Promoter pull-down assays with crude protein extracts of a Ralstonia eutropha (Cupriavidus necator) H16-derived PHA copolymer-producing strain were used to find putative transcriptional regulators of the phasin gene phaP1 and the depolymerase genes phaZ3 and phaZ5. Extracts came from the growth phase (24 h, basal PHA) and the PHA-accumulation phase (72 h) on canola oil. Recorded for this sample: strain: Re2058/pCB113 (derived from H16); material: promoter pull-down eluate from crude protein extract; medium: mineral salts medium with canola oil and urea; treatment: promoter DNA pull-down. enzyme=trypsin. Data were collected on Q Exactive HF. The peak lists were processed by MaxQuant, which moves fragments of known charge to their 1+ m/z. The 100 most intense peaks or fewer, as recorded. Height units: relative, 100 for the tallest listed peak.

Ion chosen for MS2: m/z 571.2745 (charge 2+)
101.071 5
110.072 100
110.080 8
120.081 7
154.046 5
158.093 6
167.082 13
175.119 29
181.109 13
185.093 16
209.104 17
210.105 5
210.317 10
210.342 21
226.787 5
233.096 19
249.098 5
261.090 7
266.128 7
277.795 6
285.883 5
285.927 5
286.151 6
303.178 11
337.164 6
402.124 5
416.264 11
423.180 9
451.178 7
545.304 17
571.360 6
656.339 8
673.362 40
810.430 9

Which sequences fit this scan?
EMAHQEIGAR - 99%

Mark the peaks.
y1+ at 175.12; y3+ at 303.18; y4+ at 416.26; y5+ at 545.30; y6+ at 673.36; y7+ at 810.43; b2+ at 261.09; y1-NH3+ at 158.09; y3-NH3+ at 286.15; y6-NH3+ at 656.34; b4-H2O+ at 451.18; a2+ at 233.10; int. AH-CO at 181.11; int. AH at 209.10; int. AHQ at 337.16; immonium Q at 101.07; immonium H at 110.07; int. AH isotope at 210.11